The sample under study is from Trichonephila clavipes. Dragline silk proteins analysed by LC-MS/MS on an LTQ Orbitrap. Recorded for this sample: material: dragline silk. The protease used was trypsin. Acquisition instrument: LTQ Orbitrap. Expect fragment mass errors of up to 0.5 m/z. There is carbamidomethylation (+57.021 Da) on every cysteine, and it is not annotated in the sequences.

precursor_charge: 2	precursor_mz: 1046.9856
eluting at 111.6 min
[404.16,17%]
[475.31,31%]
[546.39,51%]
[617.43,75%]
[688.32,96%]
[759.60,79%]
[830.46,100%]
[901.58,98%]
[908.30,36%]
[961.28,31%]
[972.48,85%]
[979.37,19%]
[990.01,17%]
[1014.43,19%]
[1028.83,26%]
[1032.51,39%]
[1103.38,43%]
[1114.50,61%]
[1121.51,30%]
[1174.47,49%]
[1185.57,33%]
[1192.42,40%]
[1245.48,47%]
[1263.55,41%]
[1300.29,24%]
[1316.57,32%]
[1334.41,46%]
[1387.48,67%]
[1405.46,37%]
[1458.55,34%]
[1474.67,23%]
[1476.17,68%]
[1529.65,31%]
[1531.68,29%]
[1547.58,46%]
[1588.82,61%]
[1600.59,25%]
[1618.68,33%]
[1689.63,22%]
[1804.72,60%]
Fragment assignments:
404.16 y4
475.31 y5
546.39 y6
617.43 y7
688.32 y8
759.60 y9
830.46 y10
901.58 y11
972.48 y12
1531.68 y18
1588.82 y19
908.30 y22 2+
990.01 y23 2+
1121.51 b13
1192.42 b14
1263.55 b15
1334.41 b16
1405.46 b17
1547.58 b19
1618.68 b20
1689.63 b21
1804.72 b22
1103.38 b13-H2O
1174.47 b14-H2O
1245.48 b15-H2O
1316.57 b16-H2O
1529.65 b19-H2O
1600.59 b20-H2O
Candidate peptides:
  GGYGGLGRGGDSSAAAAAAAADGGR (prob. 0.65)
  GGYGRLGGGGDSSAAAAAAAADGGR (prob. 0.25)
Neutral mass: 2091.957 Da